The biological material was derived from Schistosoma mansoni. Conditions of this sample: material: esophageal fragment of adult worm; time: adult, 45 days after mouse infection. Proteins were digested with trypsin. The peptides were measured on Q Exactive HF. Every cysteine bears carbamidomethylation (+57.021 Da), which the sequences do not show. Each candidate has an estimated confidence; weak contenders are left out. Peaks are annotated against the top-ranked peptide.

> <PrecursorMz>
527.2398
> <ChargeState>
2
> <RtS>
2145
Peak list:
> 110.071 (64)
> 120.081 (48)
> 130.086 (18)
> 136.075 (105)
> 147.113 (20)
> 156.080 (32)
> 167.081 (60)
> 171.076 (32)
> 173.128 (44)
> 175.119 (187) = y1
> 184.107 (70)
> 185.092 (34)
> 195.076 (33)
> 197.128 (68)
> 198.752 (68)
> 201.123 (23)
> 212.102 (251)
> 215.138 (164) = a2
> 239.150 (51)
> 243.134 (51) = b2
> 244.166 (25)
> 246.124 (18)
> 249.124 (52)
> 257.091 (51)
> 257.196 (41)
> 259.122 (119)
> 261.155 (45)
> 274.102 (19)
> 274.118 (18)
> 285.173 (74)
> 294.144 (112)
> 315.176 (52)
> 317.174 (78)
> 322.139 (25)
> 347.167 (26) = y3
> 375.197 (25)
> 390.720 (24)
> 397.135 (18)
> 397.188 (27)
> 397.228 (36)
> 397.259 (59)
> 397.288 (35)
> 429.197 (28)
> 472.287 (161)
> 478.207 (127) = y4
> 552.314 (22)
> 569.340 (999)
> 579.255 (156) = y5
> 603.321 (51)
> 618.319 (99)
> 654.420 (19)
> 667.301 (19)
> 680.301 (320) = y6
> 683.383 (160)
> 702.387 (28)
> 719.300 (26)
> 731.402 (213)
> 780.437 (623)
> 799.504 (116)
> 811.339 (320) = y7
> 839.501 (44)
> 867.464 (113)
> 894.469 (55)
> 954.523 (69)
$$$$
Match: ELMTTMGDR [99%]
PTMs: none; Precursor error: +1.9 ppm; Observed mass: 1052.465 Da
Further peaks fit a co-eluting peptide: WSPNPPVTR, 2+, precursor 527.28. Ions: b2 = 274.12 | y4 = 472.29 | y5 = 569.34 | y6 = 683.38 | y7 = 780.44 | y8 = 867.46